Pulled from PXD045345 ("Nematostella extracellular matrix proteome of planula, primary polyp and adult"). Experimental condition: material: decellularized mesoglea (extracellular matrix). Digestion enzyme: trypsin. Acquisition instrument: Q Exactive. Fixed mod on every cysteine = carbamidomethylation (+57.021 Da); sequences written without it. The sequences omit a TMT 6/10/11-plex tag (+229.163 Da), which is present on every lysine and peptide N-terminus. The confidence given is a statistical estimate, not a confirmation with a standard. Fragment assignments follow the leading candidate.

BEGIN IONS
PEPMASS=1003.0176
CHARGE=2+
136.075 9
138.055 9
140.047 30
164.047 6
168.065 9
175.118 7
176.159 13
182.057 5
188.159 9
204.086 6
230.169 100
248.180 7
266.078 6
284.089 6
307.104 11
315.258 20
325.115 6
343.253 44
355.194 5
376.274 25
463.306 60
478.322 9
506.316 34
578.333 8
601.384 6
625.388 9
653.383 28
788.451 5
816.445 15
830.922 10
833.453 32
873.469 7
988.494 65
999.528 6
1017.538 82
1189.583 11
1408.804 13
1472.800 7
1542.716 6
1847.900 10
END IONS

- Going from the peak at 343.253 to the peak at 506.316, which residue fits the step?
  Gap of 163.063 observed, consistent with residue mass 163.063 for tyrosine (Y).

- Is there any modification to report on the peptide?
  No, nothing to report.

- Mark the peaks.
  376.274  y1
463.306  y2
578.333  y3
833.453  y6
1017.538  y8
1189.583  y10
343.253  b1
506.316  b2
653.383  b3
816.445  b4
873.469  b5
988.494  b6
1542.716  b12
999.528  y8-H2O
315.258  a1
478.322  a2
625.388  a3
788.451  a4
136.075  Imm-Y
230.169  tag ion

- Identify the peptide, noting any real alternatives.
  LYFYGDPSPSADSK - 0.99

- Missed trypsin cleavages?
  Missed cleavages: none.

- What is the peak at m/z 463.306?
  Peak at m/z 463.306, assigned y2: the last 2 residues (SK), charge 1+.

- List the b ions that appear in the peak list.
  b1, b2, b3, b4, b5, b6 and b12.

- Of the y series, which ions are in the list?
  y1, y2, y3, y6, y8 and y10.